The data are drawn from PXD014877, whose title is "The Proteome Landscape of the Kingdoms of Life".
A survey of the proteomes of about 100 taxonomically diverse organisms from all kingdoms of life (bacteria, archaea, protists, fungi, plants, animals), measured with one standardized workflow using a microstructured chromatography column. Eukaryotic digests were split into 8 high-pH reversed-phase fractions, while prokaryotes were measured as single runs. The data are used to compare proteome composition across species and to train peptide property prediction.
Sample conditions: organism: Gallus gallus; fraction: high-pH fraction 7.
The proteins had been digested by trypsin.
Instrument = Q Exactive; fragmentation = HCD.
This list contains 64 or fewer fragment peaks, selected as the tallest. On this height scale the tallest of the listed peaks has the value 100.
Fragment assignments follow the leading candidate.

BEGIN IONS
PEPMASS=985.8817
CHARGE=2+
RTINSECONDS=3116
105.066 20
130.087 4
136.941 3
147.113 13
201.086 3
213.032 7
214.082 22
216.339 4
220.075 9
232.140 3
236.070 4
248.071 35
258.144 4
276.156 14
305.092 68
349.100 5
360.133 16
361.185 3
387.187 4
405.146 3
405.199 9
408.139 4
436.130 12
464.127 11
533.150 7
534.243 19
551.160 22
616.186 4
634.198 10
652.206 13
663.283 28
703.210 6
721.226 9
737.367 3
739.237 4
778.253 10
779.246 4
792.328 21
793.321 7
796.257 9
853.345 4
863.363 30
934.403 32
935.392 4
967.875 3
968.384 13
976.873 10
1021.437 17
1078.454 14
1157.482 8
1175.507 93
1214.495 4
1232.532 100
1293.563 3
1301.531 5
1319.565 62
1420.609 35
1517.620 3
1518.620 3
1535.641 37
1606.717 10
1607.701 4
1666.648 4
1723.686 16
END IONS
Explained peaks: y12 1232.53, y11 1175.51, b3 305.09, y13 1319.57, y15 1535.64, b2 248.07, y14 1420.61, y8 934.40, y7 863.36, y5 663.28, b5 551.16, y6 792.33, y4 534.24, y9 1021.44, y17 1723.69, y10 1078.45, y2 276.16, y1 147.11, b6 652.21, b4 436.13, internal-C(+57.02)GMD 464.13, b6-H2O 634.20, b8-H2O 778.25, precursor-H2O²⁺ 976.87, a2 220.08, b8 796.26, b7-H2O 721.23, y3 405.20, b5-H2O 533.15, internal-C(+57.02)GM 349.10, y3-H2O 387.19, y17-H2O²⁺ 853.35, a4 408.14, y2-H2O 258.14, y1-NH3 130.09, b7 739.24, y15-NH3 1518.62, y15-H2O 1517.62, internal-AE 201.09, internal-GMDT 405.15
Proposed peptides:
1. SC(+57.02)GMDTSGPGSAAEEEEEK (near certain)
Chemical formula: C75H119N21O37S2 | Mass error: -1.5 ppm | Share of listed intensity explained: 83% | Backbone bonds with an ion: 17 of 18 | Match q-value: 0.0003 | Order taken from the database: S1-C2